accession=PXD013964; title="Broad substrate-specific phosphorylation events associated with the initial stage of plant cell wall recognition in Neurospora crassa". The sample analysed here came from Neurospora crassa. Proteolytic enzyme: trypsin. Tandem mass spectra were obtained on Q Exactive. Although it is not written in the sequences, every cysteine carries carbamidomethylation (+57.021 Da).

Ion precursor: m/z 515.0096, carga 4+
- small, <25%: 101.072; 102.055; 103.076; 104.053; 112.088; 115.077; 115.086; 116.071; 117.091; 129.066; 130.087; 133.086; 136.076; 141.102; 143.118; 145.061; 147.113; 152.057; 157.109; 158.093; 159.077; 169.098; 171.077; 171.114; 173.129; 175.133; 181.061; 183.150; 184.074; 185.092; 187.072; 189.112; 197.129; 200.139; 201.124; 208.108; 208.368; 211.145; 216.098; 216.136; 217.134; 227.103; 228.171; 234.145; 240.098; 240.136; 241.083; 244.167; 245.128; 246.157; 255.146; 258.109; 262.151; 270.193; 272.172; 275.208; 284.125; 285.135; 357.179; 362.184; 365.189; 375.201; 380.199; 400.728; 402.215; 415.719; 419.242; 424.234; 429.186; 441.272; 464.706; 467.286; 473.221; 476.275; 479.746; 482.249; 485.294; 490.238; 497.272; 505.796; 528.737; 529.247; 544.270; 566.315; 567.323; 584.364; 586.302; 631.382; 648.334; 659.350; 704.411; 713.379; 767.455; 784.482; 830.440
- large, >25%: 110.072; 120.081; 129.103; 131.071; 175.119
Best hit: RLS[+79.9663]HPEGAQEQIDAAVKK (99%)
Modifications: phosphorylation on S3
Formula: C84H142N27O31P
Precursor mass error: -0.5 ppm
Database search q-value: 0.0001
Measured neutral mass: 2056.009 Da
Order taken from the database: R1-L2, S3-G7, E10-I12, D13-V16
Labelled peaks:
- Imm-Q, 101.072
- Imm-E, 102.055
- Imm-H, 110.072
- Imm-R-NH3, 112.088
- y1-H2O, 129.103
- y1-NH3, 130.087
- y1, 147.113
- b2, 270.193
- y2, 275.208
- b7-H3PO4++, 380.199
- b8-H3PO4++, 415.719
- b7++, 429.186
- b8++, 464.706
- b4-H3PO4, 476.275
- b9-H3PO4++, 479.746
- b9++, 528.737
- b10-H3PO4++, 544.270
- y6, 631.382